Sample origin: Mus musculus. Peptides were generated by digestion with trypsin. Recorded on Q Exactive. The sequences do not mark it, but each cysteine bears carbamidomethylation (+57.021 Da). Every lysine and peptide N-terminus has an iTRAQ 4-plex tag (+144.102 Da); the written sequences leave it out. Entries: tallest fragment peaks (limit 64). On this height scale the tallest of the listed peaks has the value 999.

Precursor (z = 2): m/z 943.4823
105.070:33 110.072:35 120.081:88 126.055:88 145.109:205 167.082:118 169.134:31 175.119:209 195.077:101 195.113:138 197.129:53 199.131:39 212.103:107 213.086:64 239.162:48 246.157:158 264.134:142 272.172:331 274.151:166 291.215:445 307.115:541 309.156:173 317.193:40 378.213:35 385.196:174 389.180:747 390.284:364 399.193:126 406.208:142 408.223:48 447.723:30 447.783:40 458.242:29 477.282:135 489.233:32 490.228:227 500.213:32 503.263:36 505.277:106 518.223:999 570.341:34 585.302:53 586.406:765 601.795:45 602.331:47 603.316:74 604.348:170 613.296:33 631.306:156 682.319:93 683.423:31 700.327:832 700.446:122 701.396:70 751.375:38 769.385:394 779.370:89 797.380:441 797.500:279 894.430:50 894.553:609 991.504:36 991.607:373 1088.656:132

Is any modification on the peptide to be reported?
Yes: phosphorylation on S5.

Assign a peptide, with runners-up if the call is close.
EDEIS(+79.97)PPPPNPVVK (99%)

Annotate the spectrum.
  145.109 tag ion
  169.134 PV-28 internal
  195.113 PP internal
  197.129 PV internal
  212.103 PN internal
  246.157 a1
  274.151 b1
  291.215 y1
  309.156 PPN internal
  389.180 b2
  390.284 y2
  406.208 PPPN internal
  408.223 PNPV internal
  447.783 y7^2+
  490.228 a3
  500.213 b3-18
  503.263 PPPPN internal
  505.277 PPNPV internal
  518.223 b3
  586.406 y4
  602.331 PPPNPV internal
  604.348 PPNPVV internal
  613.296 b4-18
  631.306 b4
  683.423 y5-17
  700.327 b5-98
  700.446 y5
  797.380 b6-98
  797.500 y6
  894.430 b7-98
  894.553 y7
  991.607 y8
  1088.656 y9

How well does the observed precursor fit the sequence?
Computed m/z 943.4812, giving +1.2 ppm error.